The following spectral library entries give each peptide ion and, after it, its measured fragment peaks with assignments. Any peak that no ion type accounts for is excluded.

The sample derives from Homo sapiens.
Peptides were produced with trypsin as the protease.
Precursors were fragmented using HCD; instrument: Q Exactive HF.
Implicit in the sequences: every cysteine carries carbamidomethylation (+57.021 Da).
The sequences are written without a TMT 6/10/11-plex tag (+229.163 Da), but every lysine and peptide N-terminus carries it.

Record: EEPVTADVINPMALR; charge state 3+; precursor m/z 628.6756
    158.092=113 (y1-NH3)
    175.119=358 (y1)
    230.170=999 (whole tag)
    288.119=251 (int. TAD)
    300.138=173 (int. PMA)
    331.218=72 (a1)
    359.212=183 (b1)
    359.240=79 (y3)
    413.221=61 (int. PMAL)
    460.261=109 (a2)
    488.255=835 (b2)
    490.280=65 (y4)
    570.307=98 (y5-NH3)
    585.309=313 (b3)
    587.334=472 (y5)
    656.382=288 (a4)
    684.377=476 (b4)
    701.376=370 (y6)
    767.412=151 (b5-H2O)
    785.424=156 (b5)
    814.460=285 (y7)
    913.529=75 (y8)
    971.489=545 (b7)
    1028.556=76 (y9)
Match probability: 99%

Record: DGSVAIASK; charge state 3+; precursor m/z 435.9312
    157.134=115 (int. AI-CO)
    159.076=19 (int. AS)
    185.128=54 (int. AI)
    230.170=311 (whole tag)
    345.196=76 (b1)
    374.224=20 (a2)
    376.275=346 (y1)
    402.218=97 (b2)
    445.297=37 (y2-H2O)
    461.255=218 (a3)
    463.307=765 (y2)
    471.240=155 (b3-H2O)
    489.250=929 (b3)
    516.334=112 (y3-H2O)
    534.345=674 (y3)
    560.324=495 (a4)
    570.308=77 (b4-H2O)
    588.319=999 (b4)
    629.418=12 (y4-H2O)
    631.361=184 (a5)
    641.346=16 (b5-H2O)
    647.429=78 (y4)
    659.356=929 (b5)
    718.467=13 (y5)
    772.440=36 (b6)
Match probability: 90%

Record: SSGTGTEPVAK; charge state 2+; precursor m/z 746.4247
    169.133=45 (int. PV-CO)
    197.128=25 (int. PV)
    230.170=999 (whole tag)
    268.166=27 (int. PVA)
    289.207=125 (a1)
    317.202=200 (b1)
    376.239=79 (a2)
    376.275=398 (y1)
    386.223=19 (b2-H2O)
    404.234=139 (b2)
    433.260=27 (a3)
    447.312=365 (y2)
    461.255=107 (b3)
    534.308=104 (a4)
    546.381=46 (y3)
    562.303=103 (b4)
    601.314=18 (b5-H2O)
    619.324=142 (b5)
    643.434=740 (y4)
    692.377=132 (a6)
    702.362=51 (b6-H2O)
    720.372=235 (b6)
    737.419=59 (prec-H2O++)
    754.465=44 (y5-H2O)
    772.476=44 (y5)
    821.419=196 (a7)
    831.404=116 (b7-H2O)
    849.415=513 (b7)
    873.523=29 (y6)
    928.456=17 (b8-H2O)
    930.546=84 (y7)
    946.468=86 (b8)
    1017.541=110 (a9)
    1027.526=26 (b9-H2O)
    1031.594=37 (y8)
    1045.535=168 (b9)
    1088.614=31 (y9)
    1116.573=74 (b10)
    1175.649=49 (y10)
Match probability: 99%

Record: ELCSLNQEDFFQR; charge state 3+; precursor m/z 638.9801
    112.087=59 (immonium R-NH3)
    120.081=999 (immonium F)
    133.043=169 (immonium C(cam))
    158.092=129 (y1-NH3)
    173.128=184 (int. SL-CO)
    175.119=593 (y1)
    183.113=80 (int. SL-H2O)
    201.123=130 (int. SL)
    230.170=645 (whole tag)
    235.108=99 (int. DF-CO)
    243.109=195 (int. NQ)
    245.077=67 (int. ED)
    258.108=56 (int. QE)
    263.103=82 (int. DF)
    276.134=152 (int. FQ)
    286.151=290 (y2-NH3)
    303.177=222 (y2)
    331.217=206 (a1)
    359.212=965 (b1)
    433.219=118 (y3-NH3)
    444.302=189 (a2)
    450.246=318 (y3)
    472.297=800 (b2)
    580.289=71 (y4-NH3)
    597.314=793 (y4)
    604.333=299 (a3)
    632.328=850 (b3)
    691.365=409 (a4)
    695.313=53 (y5-NH3)
    701.349=512 (b4-H2O)
    712.341=476 (y5)
    719.359=982 (b4)
    804.448=166 (a5)
    823.373=74 (y6-H2O)
    832.442=148 (b5)
    841.383=217 (y6)
    946.487=102 (b6)
    952.413=102 (y7-NH3)
    969.441=118 (y7)
    1066.458=112 (y8-NH3)
    1083.484=128 (y8)
Match probability: 99%

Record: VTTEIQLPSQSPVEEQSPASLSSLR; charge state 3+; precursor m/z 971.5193
    141.102=19 (int. PA-CO)
    157.097=88 (int. PS-CO)
    158.092=29 (y1-NH3)
    167.081=32 (int. PS-H2O)
    169.097=24 (int. PA)
    169.134=213 (int. PV-CO)
    173.129=21 (int. SL-CO)
    175.119=141 (y1)
    185.092=119 (int. PS)
    188.103=19 (int. SQ-CO)
    197.128=122 (int. PV)
    198.087=63 (int. SQ-H2O)
    201.123=24 (int. SL)
    211.144=21 (int. LP)
    216.098=81 (int. SQ)
    229.118=21 (int. VE)
    230.170=145 (whole tag)
    238.119=39 (int. SPA-H2O)
    240.098=22 (int. EQ-H2O)
    241.082=40 (int. EE-H2O)
    242.150=53 (int. IQ)
    256.129=50 (int. SPA)
    258.108=25 (int. EQ)
    259.092=22 (int. EE)
    266.150=30 (int. SPV-H2O)
    271.176=21 (y2-NH3)
    284.160=34 (int. SPV)
    285.119=26 (int. SQS-H2O)
    288.203=23 (y2)
    295.140=93 (int. PSQ-H2O)
    298.176=18 (int. LPS)
    301.244=70 (a1)
    303.130=34 (int. SQS)
    313.150=110 (int. PSQ)
    326.171=102 (int. PVE)
    329.238=156 (b1)
    375.235=50 (y3)
    400.183=121 (int. PSQS)
    413.203=32 (int. SPVE)
    430.286=105 (b2)
    455.213=56 (int. PVEE)
    462.267=120 (y4)
    472.240=18 (int. TEIQ)
    513.324=40 (b3-H2O)
    531.334=112 (b3)
    575.351=56 (y5)
    583.273=29 (int. PVEEQ)
    632.382=125 (a4)
    642.366=57 (b4-H2O)
    660.376=998 (b4)
    670.304=23 (int. PVEEQS)
    733.420=37 (y7)
    745.465=73 (a5)
    773.460=526 (b5)
    812.461=25 (y8-H2O)
    813.444=27 (y8-NH3)
    830.473=432 (y8)
    873.524=146 (a6)
    883.508=26 (b6-H2O)
    899.494=34 (y9-H2O)
    901.519=999 (b6)
    917.505=286 (y9)
    986.608=57 (a7)
    1014.603=379 (b7)
    1027.553=37 (y10-H2O)
    1028.538=51 (y10-NH3)
    1045.563=143 (y10)
    1156.595=30 (y11-H2O)
    1174.606=132 (y11)
    1285.639=36 (y12-H2O)
    1303.649=131 (y12)
    1402.717=31 (y13)
    1481.758=21 (y14-H2O)
    1499.770=200 (y14)
    1586.803=45 (y15)
Match probability: 99%

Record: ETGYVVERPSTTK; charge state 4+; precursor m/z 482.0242
    136.076=372 (immonium Y)
    230.160=257 (y2-H2O++)
    230.170=948 (whole tag)
    331.217=70 (a1)
    359.213=129 (b1)
    376.276=999 (y1)
    459.313=421 (y2-H2O)
    459.782=46 (y6++)
    460.261=103 (b2)
    477.323=99 (y2)
    489.291=828 (a3)
    517.282=368 (b3)
    524.302=98 (y7++)
    573.838=261 (y8++)
    623.371=89 (y9++)
    652.351=220 (a4)
    680.345=239 (b4)
    762.456=130 (y5)
    779.412=45 (b5)
Match probability: 99%